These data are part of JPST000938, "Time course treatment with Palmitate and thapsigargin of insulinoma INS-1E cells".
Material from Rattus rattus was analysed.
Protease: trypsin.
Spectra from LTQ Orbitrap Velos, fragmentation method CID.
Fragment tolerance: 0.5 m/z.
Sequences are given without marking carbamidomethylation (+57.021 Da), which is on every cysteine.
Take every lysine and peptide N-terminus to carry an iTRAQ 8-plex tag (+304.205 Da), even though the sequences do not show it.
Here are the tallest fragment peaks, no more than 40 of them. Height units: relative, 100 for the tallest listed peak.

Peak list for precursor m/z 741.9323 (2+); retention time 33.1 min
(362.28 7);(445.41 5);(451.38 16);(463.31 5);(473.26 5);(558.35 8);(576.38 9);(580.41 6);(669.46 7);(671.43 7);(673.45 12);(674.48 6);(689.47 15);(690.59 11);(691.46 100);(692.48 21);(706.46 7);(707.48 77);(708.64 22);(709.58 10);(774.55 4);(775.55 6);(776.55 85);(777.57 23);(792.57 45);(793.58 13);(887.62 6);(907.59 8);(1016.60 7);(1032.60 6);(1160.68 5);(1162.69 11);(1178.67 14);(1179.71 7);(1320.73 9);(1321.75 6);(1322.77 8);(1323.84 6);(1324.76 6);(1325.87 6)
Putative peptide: GTLDP[+15.9949]VEK
Estimated confidence: moderate, 70%
Other candidates: none in contention
Observed mass: 1481.850 Da
Fragment matches:
| m/z | ion |
|---|---|
| 691.46 | b4 |
| 792.57 | y4 |
| 692.48 | b4 isotope |
| 451.38 | y1 |
| 793.58 | y4 isotope |
| 673.45 | b4-H2O |
| 576.38 | b3 |
| 558.35 | b3-H2O |
| 907.59 | y5 |
| 362.28 | b1 |
| 674.48 | b4-H2O isotope |
| 775.55 | y4-NH3 |
| 580.41 | y2 |
| 1032.60 | b7 |
| 463.31 | b2 |
| 445.41 | b2-H2O |
| 774.55 | y4-H2O |